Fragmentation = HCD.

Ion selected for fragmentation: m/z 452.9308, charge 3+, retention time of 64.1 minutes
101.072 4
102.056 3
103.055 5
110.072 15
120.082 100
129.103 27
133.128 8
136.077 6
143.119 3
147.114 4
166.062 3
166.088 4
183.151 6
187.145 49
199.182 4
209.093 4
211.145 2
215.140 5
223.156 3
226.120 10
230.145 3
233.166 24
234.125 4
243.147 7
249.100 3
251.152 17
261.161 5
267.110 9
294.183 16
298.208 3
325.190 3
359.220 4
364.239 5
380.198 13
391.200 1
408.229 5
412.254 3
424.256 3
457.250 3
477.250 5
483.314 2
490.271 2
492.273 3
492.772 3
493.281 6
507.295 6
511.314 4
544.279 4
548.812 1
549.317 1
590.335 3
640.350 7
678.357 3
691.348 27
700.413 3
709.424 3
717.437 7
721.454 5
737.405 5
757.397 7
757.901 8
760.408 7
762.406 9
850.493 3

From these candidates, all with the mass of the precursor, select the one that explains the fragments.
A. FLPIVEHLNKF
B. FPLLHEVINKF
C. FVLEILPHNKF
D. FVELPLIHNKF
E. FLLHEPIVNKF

E

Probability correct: 99%
Fragment assignments:
102.056	immonium E
110.072	immonium H
120.082	immonium F
166.088	y1
183.151	int PI-CO
211.145	int PI
223.156	int LH-CO
233.166	a2
243.147	int NK
249.100	int HE-H2O
251.152	int LH
261.161	b2
267.110	int HE
294.183	y2
359.220	y6++
364.239	int LLH
380.198	int LHE
391.200	y3-NH3
408.229	y3
424.256	int PIVN
477.250	int LHEP
483.314	a4
490.271	y4-NH3
492.273	y8++
492.772	y8++ isotope
493.281	int LLHE
507.295	y4
511.314	b4
548.812	y9++
549.317	y9++ isotope
640.350	b5
700.413	y6-NH3
717.437	y6
737.405	b6
850.493	b7